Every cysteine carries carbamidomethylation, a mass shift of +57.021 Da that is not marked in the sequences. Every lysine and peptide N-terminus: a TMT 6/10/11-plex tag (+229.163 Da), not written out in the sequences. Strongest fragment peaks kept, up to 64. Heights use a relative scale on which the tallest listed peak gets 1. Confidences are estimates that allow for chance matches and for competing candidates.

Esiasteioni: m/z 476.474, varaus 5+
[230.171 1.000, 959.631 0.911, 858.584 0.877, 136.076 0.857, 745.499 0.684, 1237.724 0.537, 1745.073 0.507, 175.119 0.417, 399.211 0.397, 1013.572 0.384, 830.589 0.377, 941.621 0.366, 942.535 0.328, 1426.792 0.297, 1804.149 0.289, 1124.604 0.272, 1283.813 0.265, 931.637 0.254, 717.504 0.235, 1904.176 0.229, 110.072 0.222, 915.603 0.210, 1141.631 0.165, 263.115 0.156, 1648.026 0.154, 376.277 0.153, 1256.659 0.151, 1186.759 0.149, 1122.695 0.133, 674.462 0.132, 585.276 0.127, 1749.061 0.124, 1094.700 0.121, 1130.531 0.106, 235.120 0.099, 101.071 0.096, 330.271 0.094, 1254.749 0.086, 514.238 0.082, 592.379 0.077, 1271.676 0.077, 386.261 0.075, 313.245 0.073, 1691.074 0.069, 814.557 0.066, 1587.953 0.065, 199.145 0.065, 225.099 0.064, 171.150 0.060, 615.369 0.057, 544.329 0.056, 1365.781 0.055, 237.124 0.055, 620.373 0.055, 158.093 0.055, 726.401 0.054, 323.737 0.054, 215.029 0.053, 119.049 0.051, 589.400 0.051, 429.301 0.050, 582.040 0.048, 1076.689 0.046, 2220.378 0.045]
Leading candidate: SKALTYDQAKADSHR, firm
Chemical formula: C95[13C]12H175N26[15N]3O31; Monoisotopic mass: 2377.3322 Da; Explained intensity: 70%; Bond coverage: 12 of 14; From protein: Replication factor C subunit 1 (RFC1, P35251); Position in protein: 825-839; Organism: Homo sapiens; Order not shown by the fragments: S1-K2, S13-H14
Fragment annotation: imm. Q at 101.071 | imm. H at 110.072 | imm. Y at 136.076 | y1-NH3 at 158.093 | y1 at 175.119 | SH internal at 225.099 | tag ion at 230.171 | y3 at 399.211 | KA internal at 429.301 | y4 at 514.238 | KAD internal at 544.329 | y5 at 585.276 | AKAD internal at 615.369 | b2 at 674.462 | a3 at 717.504 | b3 at 745.499 | a4 at 830.589 | b4 at 858.584 | a5 at 931.637 | b5-H2O at 941.621 | y6 at 942.535 | b5 at 959.631 | y7 at 1013.572 | a6 at 1094.700 | b6 at 1122.695 | y8-NH3 at 1124.604 | y8 at 1141.631 | b7 at 1237.724 | y9 at 1256.659 | b8 at 1365.781

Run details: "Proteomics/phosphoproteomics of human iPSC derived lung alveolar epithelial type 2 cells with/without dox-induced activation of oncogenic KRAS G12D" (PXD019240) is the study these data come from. The sample was prepared from Homo sapiens. Sample details: strain: iPSC line with NKX2-1 GFP and SFTPC tdTomato reporters; material: iPSC-derived alveolar epithelial type 2 cells; genotype: doxycycline-inducible KRAS G12D in AAVS1; extract: whole proteome; tmt mix: doxycycline vs vehicle. Proteolysis was carried out with trypsin. Instrument for these spectra: Q Exactive HF-X. Charge deconvolution was applied to those fragments whose charge was readable.